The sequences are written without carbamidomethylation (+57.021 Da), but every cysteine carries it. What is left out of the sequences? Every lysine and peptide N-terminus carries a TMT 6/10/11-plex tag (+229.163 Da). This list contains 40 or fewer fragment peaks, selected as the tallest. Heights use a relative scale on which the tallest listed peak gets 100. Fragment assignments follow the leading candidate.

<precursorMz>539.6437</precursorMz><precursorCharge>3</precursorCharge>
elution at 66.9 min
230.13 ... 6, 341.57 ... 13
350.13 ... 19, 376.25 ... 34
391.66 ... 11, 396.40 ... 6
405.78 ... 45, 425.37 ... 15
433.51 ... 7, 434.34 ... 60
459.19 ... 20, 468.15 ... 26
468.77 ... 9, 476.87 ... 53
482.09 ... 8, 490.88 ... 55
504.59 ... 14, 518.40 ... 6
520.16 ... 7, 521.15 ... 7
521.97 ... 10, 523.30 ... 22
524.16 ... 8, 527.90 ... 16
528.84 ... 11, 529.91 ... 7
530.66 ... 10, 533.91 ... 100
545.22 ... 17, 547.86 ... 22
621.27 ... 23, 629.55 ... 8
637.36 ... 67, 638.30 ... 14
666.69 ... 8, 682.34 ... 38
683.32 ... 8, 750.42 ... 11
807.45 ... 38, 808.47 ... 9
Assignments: y1 +K 376.25, y2 +F 523.30, y3 +N 637.36, y4 +I 750.42, y5 +G 807.45, y6^2 +Q 468.15, b3 +SLD 545.22, b4 +H 682.34, b4^2 341.57, b5^2 +Q 405.78, b6^2 +G 434.34, b7^2 +I 490.88, b8^2 +N 547.86, b9^2 +F 621.27, b6-H2O^2 425.37, precursor-H2O^3 533.91, y2 13C 524.16, y3 13C 638.30, b4 13C 683.32, y5 13C 808.47
Best hit: SLDHQGINFK, probability 0.99
Mods: only the fixed ones
Error: +0.3 ppm
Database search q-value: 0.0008
Taxon: Homo sapiens
Neutral mass: 1615.909 Da

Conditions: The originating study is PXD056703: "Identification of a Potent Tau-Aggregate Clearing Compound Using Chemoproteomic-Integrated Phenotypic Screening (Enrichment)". The sample was taken from Homo sapiens. Experimental condition: strain: SH-SY5Y; material: cell lysate; extract: streptavidin enrichment of probe-labelled proteins. Protein cleavage by trypsin. Recorded with CID fragmentation (instrument: Orbitrap Fusion Lumos). MS2 resolution: low (0.5 m/z tolerance).